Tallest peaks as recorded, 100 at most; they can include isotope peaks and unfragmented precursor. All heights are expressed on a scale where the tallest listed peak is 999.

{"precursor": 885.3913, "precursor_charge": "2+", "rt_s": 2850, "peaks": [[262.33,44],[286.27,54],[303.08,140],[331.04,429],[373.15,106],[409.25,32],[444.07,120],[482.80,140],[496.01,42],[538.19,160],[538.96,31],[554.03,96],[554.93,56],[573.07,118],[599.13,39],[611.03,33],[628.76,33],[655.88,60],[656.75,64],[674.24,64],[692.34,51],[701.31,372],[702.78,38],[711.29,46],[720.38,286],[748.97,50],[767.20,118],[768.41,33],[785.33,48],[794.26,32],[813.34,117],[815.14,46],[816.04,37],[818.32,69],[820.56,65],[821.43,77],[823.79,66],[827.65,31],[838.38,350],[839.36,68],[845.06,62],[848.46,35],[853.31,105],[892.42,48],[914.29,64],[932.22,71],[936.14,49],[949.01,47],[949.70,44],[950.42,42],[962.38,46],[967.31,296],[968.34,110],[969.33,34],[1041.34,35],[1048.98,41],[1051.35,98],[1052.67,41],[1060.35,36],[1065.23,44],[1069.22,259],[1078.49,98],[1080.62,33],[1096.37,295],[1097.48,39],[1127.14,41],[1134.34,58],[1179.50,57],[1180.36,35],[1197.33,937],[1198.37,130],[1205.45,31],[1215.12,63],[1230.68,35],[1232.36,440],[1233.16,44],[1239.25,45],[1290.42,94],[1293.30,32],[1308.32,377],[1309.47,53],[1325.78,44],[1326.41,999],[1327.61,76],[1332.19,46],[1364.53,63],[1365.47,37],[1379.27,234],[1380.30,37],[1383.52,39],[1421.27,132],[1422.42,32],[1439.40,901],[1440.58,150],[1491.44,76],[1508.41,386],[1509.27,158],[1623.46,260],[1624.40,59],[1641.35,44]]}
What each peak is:
a2 303.08
b2 331.04
y3-H2O 373.15
b3 444.07
y4 538.19
b4 573.07
y9++ 599.13
b5 674.24
y5 701.31
y11++ 720.38
b6-H2O 785.33
y12++ 813.34
y6 838.38
y6 M+1 839.36
b7-H2O 914.29
b7 932.22
y7 967.31
y7 M+1 968.34
a8 1041.34
b8-H2O 1051.35
b8 1069.22
y8 1096.37
y8 M+1 1097.48
y9-H2O 1179.50
y9 1197.33
y9 M+1 1198.37
b9 1232.36
b9 M+1 1233.16
y10 1326.41
b10 1379.27
b10 M+1 1380.30
y11 1439.40
y11 M+1 1440.58
b11 1508.41
b11 M+1 1509.27
b12 1623.46
b12 M+1 1624.40
Best candidate: (cam)-SWIETEEHYFEDK
Estimated probability: 85%
Intensity explained: 70% | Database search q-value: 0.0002 | Observed mass: 1768.768 Da | Order not fixed by the main ion series: none

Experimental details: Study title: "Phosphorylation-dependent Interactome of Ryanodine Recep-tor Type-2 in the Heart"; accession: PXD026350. The sample analysed here came from Mus musculus. Conditions of this sample: material: heart ventricle lysate. Proteins were cut into peptides with trypsin. The mass spectrometer used was LTQ Orbitrap Discovery, with CID as the fragmentation method. Fragment masses are of low resolution, good to about 0.5 m/z.